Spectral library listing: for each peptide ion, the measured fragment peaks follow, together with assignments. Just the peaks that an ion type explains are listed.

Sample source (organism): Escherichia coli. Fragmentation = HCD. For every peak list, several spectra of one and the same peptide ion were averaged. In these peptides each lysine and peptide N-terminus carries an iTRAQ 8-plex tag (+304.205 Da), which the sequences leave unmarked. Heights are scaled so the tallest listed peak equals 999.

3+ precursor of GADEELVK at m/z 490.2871
102.056 ... 517 = imm E, 245.078 ... 71 = internal DE, 305.210 ... 173 = cleaved tag, 362.232 ... 211 = b1+, 405.274 ... 76 = a2+
433.269 ... 185 = b2+, 451.317 ... 999 = y1+, 548.297 ... 510 = b3+, 550.386 ... 408 = y2+, 649.346 ... 81 = a4+
677.340 ... 427 = b4+, 778.388 ... 155 = a5+, 806.384 ... 726 = b5+, 919.467 ... 120 = b6+
Chance of being right: 0.99

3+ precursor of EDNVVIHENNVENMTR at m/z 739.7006
110.072 ... 999 = imm H, 175.120 ... 194 = y1+, 305.211 ... 201 = cleaved tag, 434.254 ... 113 = b1+, 521.256 ... 92 = y4+
549.280 ... 109 = b2+, 663.325 ... 307 = b3+, 762.394 ... 288 = b4+, 861.466 ... 272 = b5+, 974.536 ... 124 = b6+
977.448 ... 102 = y8+, 1106.492 ... 157 = y9+, 1243.551 ... 152 = y10+, 1244.540 ... 90 = y10+ iso1
Chance of being right: 0.99